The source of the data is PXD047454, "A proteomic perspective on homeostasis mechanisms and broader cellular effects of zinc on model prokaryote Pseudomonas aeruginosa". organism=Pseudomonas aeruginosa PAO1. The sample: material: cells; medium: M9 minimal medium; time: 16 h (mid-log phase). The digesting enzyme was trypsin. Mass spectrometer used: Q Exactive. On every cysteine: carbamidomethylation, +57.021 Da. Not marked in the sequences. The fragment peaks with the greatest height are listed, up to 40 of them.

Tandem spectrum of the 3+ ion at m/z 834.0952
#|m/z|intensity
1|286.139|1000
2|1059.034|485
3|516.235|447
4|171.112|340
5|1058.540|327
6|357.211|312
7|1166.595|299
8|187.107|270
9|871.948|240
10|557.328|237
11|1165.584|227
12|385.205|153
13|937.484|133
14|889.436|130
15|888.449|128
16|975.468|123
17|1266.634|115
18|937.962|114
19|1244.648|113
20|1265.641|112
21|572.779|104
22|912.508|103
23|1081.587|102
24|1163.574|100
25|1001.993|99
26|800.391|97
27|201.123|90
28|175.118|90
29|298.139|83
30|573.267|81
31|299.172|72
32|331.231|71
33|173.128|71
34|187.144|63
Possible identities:
1. GIDVLEMHNLLTETIQNPEALK with a sodium ion in place of a proton (+21.982 Da); the site is not settled (confidence 40%)
Marked peaks:
331.231 y3+
557.328 y5+
912.508 y8+
1265.641 y11+
871.948 y15++
937.484 y16++
1001.993 y17++
1058.540 y18++
1165.584 y20++
171.112 b2+
286.139 b3+
385.205 b4+
357.211 a4+
298.139 int(PEA)
1059.034 y18++ 13C
1266.634 y11+ 13C